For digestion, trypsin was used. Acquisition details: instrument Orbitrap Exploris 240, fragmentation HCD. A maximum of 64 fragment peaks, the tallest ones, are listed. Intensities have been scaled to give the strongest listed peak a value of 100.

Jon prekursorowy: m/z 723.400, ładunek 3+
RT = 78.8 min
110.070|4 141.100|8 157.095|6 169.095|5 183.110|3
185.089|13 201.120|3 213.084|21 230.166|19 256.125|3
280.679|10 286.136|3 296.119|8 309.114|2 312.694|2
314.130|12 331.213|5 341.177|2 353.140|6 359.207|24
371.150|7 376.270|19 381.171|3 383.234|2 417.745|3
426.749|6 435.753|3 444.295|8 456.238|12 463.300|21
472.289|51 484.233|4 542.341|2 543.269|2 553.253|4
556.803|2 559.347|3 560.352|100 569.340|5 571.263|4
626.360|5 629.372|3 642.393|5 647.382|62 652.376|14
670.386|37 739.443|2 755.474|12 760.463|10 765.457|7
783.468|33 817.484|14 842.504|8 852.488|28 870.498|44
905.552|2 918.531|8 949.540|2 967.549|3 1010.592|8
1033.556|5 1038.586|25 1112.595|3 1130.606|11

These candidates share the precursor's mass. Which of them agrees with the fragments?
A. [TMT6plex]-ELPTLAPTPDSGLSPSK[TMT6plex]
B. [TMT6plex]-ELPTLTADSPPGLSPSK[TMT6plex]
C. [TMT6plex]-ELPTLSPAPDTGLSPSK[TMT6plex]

Option C: [TMT6plex]-ELPTLSPAPDTGLSPSK[TMT6plex].

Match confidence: 99%
Identified fragments:
| m/z | ion |
|---|---|
| 376.27 | y1 |
| 463.30 | y2 |
| 560.35 | y3 |
| 280.68 | y3++ |
| 647.38 | y4 |
| 760.46 | y5 |
| 817.48 | y6 |
| 918.53 | y7 |
| 1033.56 | y8 |
| 1130.61 | y9 |
| 359.21 | b1 |
| 472.29 | b2 |
| 569.34 | b3 |
| 670.39 | b4 |
| 783.47 | b5 |
| 870.50 | b6 |
| 967.55 | b7 |
| 1038.59 | b8 |
| 542.34 | y3-H2O |
| 629.37 | y4-H2O |
| 1112.60 | y9-H2O |
| 556.80 | y9-H2O++ |
| 652.38 | b4-H2O |
| 765.46 | b5-H2O |
| 852.49 | b6-H2O |
| 949.54 | b7-H2O |
| 331.21 | a1 |
| 444.30 | a2 |
| 642.39 | a4 |
| 755.47 | a5 |
| 842.50 | a6 |
| 1010.59 | a8 |
| 141.10 | internal-PA-CO |
| 157.10 | internal-SP-CO |
| 169.10 | internal-PA |
| 183.11 | internal-LS-H2O |
| 185.09 | internal-SP |
| 201.12 | internal-LS |
| 213.08 | internal-PD |
| 256.13 | internal-SPA |
| 296.12 | internal-PDT-H2O |
| 314.13 | internal-PDT |
| 371.15 | internal-PDTG |
| 381.17 | internal-PAPD |
| 484.23 | internal-PDTGL |
| 571.26 | internal-PDTGLS |
| 230.17 | whole tag |